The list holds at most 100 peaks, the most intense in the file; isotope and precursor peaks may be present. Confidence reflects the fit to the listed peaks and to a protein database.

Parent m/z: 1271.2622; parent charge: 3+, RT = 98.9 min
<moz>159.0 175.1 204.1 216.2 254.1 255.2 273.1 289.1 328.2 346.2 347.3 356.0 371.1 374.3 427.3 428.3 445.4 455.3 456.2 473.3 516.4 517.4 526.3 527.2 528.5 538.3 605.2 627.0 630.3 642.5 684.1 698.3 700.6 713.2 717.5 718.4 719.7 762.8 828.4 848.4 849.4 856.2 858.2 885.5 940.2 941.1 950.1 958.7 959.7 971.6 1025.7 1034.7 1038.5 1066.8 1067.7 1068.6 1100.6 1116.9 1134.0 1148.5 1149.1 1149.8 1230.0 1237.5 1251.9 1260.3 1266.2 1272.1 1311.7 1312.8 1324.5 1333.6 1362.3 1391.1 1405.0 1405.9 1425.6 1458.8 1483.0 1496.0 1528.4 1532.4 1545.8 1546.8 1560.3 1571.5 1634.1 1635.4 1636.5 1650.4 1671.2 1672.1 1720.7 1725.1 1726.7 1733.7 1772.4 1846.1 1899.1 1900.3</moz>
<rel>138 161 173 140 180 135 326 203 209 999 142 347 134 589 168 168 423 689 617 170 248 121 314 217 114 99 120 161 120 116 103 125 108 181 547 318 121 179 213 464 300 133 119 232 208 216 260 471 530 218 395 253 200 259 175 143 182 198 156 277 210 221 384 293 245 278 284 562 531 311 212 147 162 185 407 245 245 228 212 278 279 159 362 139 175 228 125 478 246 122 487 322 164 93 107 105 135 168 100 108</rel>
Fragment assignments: y3 346.2; b5-H2O 455.3; b4 374.3; y7 717.5; y11 1311.7; y17²⁺ 958.7; y8 848.4; y4 445.4; y25²⁺ 1405.0; y13 1545.8; b3 273.1; y7 13C 718.4; b6-H2O 526.3; y11 13C 1312.8; y8 13C 849.4; y10 1148.5; y19²⁺ 1066.8; y9 1034.7; y5 516.4; y12 1458.8; b27²⁺ 1483.0; y3-H2O 328.2; b18-H2O²⁺ 940.2; y2 289.1; b5 473.3; y4-H2O 427.3; y13 13C 1546.8; y6 630.3; b32²⁺ 1733.7; b32-H2O²⁺ 1725.1
Peptide: TGNTVATDMLSEHPLLSEPSSVSFYNWMSNAVGNR
Assignment confidence: very high, 99%
Modifications: none
Molecular formula: C164H251N45O56S2
Theoretical neutral mass: 3810.7618 Da
Share of listed intensity explained: 40%
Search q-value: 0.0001
Protein match: Bridge-like lipid transfer protein family member 1 (Bltp1, A2AAE1)
Residues the ladder does not order: T1-N3, A6-L10, S11-L16, S17-E18, P19-V22, N34-R35

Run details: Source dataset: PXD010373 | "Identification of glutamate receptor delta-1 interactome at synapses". Sample from Mus musculus. Conditions of this sample: strain: Swiss; material: brain synaptic membrane fraction; time: postnatal day 15; extract: immunoprecipitation, on-bead tryptic digest. Proteins were proteolysed with trypsin. MS instrument: Orbitrap Fusion Lumos | fragmentation: HCD. Low-resolution MS/MS; allow 0.5 m/z on fragment masses.